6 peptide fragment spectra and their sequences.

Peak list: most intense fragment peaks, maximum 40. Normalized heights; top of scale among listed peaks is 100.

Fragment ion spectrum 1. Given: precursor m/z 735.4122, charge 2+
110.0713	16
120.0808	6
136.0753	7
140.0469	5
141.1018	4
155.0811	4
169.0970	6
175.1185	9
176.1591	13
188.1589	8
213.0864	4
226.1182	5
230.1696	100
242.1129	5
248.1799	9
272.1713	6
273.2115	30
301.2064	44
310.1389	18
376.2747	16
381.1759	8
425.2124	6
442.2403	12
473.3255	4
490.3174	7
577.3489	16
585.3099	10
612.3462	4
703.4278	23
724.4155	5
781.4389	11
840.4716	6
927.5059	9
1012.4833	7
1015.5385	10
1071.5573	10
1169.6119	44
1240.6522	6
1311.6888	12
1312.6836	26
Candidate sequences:
#1 [TMT6plex]-APGSFGFSNK[TMT6plex] (confidence 99%)
Peak identities:
110.0713	16	none
120.0808	6	immonium F
136.0753	7	none
140.0469	5	none
141.1018	4	none
155.0811	4	none
169.0970	6	none
175.1185	9	none
176.1591	13	none
188.1589	8	none
213.0864	4	none
226.1182	5	none
230.1696	100	cleaved tag
242.1129	5	internal PGS
248.1799	9	none
272.1713	6	none
273.2115	30	a1
301.2064	44	b1
310.1389	18	none
376.2747	16	y1
381.1759	8	none
425.2124	6	none
442.2403	12	none
473.3255	4	none
490.3174	7	y2
577.3489	16	y3
585.3099	10	y9++
612.3462	4	none
703.4278	23	none
724.4155	5	y4
781.4389	11	y5
840.4716	6	none
927.5059	9	none
1012.4833	7	none
1015.5385	10	y7
1071.5573	10	none
1169.6119	44	y9
1240.6522	6	none
1311.6888	12	none
1312.6836	26	none

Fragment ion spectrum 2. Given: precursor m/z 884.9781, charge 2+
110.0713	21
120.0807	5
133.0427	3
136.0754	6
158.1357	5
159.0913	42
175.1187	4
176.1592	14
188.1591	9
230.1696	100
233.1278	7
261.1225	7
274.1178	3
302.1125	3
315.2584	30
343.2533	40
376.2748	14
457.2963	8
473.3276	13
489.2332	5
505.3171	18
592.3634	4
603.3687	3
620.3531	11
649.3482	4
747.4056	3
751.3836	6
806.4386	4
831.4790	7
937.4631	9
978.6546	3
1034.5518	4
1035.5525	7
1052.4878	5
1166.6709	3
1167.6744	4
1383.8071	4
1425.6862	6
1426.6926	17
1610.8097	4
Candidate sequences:
#1 [TMT6plex]-LPYLDWMDEK[TMT6plex] as its M+1 isotope (confidence 99%)
Peak identities:
110.0713	21	none
120.0807	5	none
133.0427	3	none
136.0754	6	immonium Y
158.1357	5	none
159.0913	42	immonium W
175.1187	4	none
176.1592	14	none
188.1591	9	none
230.1696	100	cleaved tag
233.1278	7	internal PY-CO
261.1225	7	internal PY
274.1178	3	internal DW-CO
302.1125	3	internal DW
315.2584	30	a1
343.2533	40	b1
376.2748	14	y1
457.2963	8	none
473.3276	13	none
489.2332	5	internal PYLD
505.3171	18	y2
592.3634	4	none
603.3687	3	b3
620.3531	11	none
649.3482	4	none
747.4056	3	none
751.3836	6	y4
806.4386	4	none
831.4790	7	b5
937.4631	9	y5
978.6546	3	none
1034.5518	4	none
1035.5525	7	none
1052.4878	5	y6
1166.6709	3	none
1167.6744	4	none
1383.8071	4	none
1425.6862	6	y9
1426.6926	17	y9 isotope
1610.8097	4	none

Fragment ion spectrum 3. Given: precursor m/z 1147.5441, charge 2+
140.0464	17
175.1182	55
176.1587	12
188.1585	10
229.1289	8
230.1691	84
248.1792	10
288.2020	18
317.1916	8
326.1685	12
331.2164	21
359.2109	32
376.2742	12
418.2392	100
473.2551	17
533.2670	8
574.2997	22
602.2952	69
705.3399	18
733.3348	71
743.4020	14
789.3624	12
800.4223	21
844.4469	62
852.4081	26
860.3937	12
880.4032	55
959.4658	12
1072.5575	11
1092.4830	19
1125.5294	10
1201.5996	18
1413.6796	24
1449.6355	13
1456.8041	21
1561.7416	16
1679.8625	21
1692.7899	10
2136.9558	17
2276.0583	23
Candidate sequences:
#1 [TMT6plex]-ENEMFPDELDTPLDTAAR as its M+1 isotope (confidence 99%)
Peak identities:
140.0464	17	none
175.1182	55	y1
176.1587	12	none
188.1585	10	none
229.1289	8	y2-NH3
230.1691	84	cleaved tag
248.1792	10	none
288.2020	18	none
317.1916	8	y3
326.1685	12	internal PLD
331.2164	21	a1
359.2109	32	b1
376.2742	12	none
418.2392	100	y4
473.2551	17	b2
533.2670	8	y5
574.2997	22	a3
602.2952	69	b3
705.3399	18	a4
733.3348	71	b4
743.4020	14	y7
789.3624	12	none
800.4223	21	none
844.4469	62	y8
852.4081	26	a5
860.3937	12	none
880.4032	55	b5
959.4658	12	y9
1072.5575	11	y10
1092.4830	19	b7
1125.5294	10	none
1201.5996	18	y11
1413.6796	24	y13
1449.6355	13	b10
1456.8041	21	none
1561.7416	16	none
1679.8625	21	none
1692.7899	10	none
2136.9558	17	none
2276.0583	23	none

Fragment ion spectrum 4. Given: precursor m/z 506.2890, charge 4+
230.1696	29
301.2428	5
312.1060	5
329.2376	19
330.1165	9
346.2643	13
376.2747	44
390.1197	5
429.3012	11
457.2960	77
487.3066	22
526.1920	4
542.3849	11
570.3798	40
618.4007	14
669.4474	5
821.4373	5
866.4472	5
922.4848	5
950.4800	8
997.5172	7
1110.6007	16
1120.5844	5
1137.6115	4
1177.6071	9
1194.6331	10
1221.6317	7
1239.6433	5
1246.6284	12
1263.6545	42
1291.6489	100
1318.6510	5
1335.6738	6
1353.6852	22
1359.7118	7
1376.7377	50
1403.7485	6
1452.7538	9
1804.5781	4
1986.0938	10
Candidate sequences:
#1 [TMT6plex]-VQLVNELGGNLIEK[TMT6plex] with a calcium ion in place of two protons (+37.947 Da); the site is not settled (confidence 90%)
Peak identities:
230.1696	29	cleaved tag
301.2428	5	a1
312.1060	5	none
329.2376	19	b1
330.1165	9	none
346.2643	13	none
376.2747	44	y1
390.1197	5	none
429.3012	11	a2
457.2960	77	b2
487.3066	22	y2-H2O
526.1920	4	none
542.3849	11	a3
570.3798	40	b3
618.4007	14	y3
669.4474	5	b4
821.4373	5	none
866.4472	5	none
922.4848	5	a6
950.4800	8	b6
997.5172	7	none
1110.6007	16	none
1120.5844	5	b8
1137.6115	4	none
1177.6071	9	b9
1194.6331	10	none
1221.6317	7	y9-H2O
1239.6433	5	y9
1246.6284	12	none
1263.6545	42	a10
1291.6489	100	b10
1318.6510	5	none
1335.6738	6	y10-H2O
1353.6852	22	y10
1359.7118	7	none
1376.7377	50	none
1403.7485	6	none
1452.7538	9	y11
1804.5781	4	none
1986.0938	10	none

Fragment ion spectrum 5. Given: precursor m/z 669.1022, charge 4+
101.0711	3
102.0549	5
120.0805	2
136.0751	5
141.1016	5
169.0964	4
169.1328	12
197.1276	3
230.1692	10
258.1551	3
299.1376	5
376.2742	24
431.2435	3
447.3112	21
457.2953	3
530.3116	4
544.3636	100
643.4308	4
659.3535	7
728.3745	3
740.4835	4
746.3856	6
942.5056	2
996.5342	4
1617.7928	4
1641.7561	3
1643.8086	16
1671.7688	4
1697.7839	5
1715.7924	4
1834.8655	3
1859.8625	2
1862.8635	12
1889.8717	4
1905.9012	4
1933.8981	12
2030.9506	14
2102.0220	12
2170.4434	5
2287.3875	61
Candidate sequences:
#1 [TMT6plex]-NSVESLTAYALSPDFAPVPAK[TMT6plex], carrying a calcium ion in place of two protons (+37.947 Da) at an undetermined site (confidence 90%)
Peak identities:
101.0711	3	none
102.0549	5	immonium E
120.0805	2	immonium F
136.0751	5	immonium Y
141.1016	5	internal AP-CO
169.0964	4	internal AP
169.1328	12	internal PV-CO
197.1276	3	internal PV
230.1692	10	cleaved tag
258.1551	3	none
299.1376	5	none
376.2742	24	y1
431.2435	3	b2
447.3112	21	y2
457.2953	3	none
530.3116	4	b3
544.3636	100	y3
643.4308	4	y4
659.3535	7	b4
728.3745	3	b5-H2O
740.4835	4	y5
746.3856	6	b5
942.5056	2	b7-H2O
996.5342	4	none
1617.7928	4	none
1641.7561	3	none
1643.8086	16	none
1671.7688	4	none
1697.7839	5	b14-H2O
1715.7924	4	b14
1834.8655	3	a15
1859.8625	2	none
1862.8635	12	b15
1889.8717	4	none
1905.9012	4	a16
1933.8981	12	b16
2030.9506	14	b17
2102.0220	12	none
2170.4434	5	none
2287.3875	61	none

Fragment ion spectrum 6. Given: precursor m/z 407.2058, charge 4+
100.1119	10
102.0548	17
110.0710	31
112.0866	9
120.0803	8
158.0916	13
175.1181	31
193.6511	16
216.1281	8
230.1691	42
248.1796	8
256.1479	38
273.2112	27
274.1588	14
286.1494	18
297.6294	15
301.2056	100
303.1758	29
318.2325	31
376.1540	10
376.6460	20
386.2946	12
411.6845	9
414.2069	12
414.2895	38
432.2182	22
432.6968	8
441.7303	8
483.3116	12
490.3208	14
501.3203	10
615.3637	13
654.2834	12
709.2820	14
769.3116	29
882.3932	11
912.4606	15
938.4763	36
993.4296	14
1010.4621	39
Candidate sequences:
#1 [TMT6plex]-AISNELDALEQR with a calcium ion in place of two protons (+37.947 Da); the site is not settled (confidence 90%)
Peak identities:
100.1119	10	none
102.0548	17	immonium E
110.0710	31	none
112.0866	9	immonium R-NH3
120.0803	8	none
158.0916	13	y1-NH3
175.1181	31	y1
193.6511	16	none
216.1281	8	none
230.1691	42	cleaved tag
248.1796	8	none
256.1479	38	none
273.2112	27	a1
274.1588	14	none
286.1494	18	y2-NH3
297.6294	15	none
301.2056	100	b1
303.1758	29	y2
318.2325	31	none
376.1540	10	y6-H2O++
376.6460	20	y6-NH3++
386.2946	12	a2
411.6845	9	none
414.2069	12	y3-H2O
414.2895	38	b2
432.2182	22	y3
432.6968	8	y7-H2O++
441.7303	8	none
483.3116	12	b3-H2O
490.3208	14	none
501.3203	10	b3
615.3637	13	b4
654.2834	12	none
709.2820	14	none
769.3116	29	y6
882.3932	11	y7
912.4606	15	none
938.4763	36	none
993.4296	14	b7-NH3
1010.4621	39	b7

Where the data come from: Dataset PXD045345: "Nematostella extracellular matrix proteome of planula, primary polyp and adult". The analysed material came from Nematostella vectensis. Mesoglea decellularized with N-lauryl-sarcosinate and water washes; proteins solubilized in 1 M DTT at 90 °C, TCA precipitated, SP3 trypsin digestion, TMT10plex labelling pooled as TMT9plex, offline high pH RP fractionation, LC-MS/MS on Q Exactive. Proteolysis: trypsin. Acquisition was done on Q Exactive.